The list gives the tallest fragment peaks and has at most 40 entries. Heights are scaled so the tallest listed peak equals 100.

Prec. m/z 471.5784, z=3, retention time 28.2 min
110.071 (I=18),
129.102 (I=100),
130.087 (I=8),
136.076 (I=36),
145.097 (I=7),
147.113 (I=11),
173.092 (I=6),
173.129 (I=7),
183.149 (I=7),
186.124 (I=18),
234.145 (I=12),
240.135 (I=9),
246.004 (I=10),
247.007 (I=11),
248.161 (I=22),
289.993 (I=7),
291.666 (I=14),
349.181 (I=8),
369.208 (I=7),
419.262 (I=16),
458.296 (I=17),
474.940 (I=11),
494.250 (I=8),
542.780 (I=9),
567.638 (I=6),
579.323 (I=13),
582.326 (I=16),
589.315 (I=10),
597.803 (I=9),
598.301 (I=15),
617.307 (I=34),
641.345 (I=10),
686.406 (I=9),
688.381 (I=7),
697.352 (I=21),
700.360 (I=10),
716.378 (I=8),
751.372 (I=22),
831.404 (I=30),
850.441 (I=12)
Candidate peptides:
  MERLSVDYGKKS (99%)
Mods: none; Molecular formula: C60H101N17O20S; Calculated mass: 1411.7129 Da; Mass error: +0.3 ppm
Ions assigned: 234.145 is y2, 419.262 is y4, 582.326 is y5, 291.666 is y5^2, 697.352 is y6, 349.181 is y6^2, 641.345 is y11^2, 617.307 is b5, 716.378 is b6, 831.404 is b7, 589.315 is a5, 688.381 is a6, 136.076 is Imm-Y

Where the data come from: Organisms in this study: Escherichia coli and Homo sapiens. Recorded for this sample: strain: A549; material: cells. Enzyme: none (no digestion step). Setup: Orbitrap Exploris 480, HCD.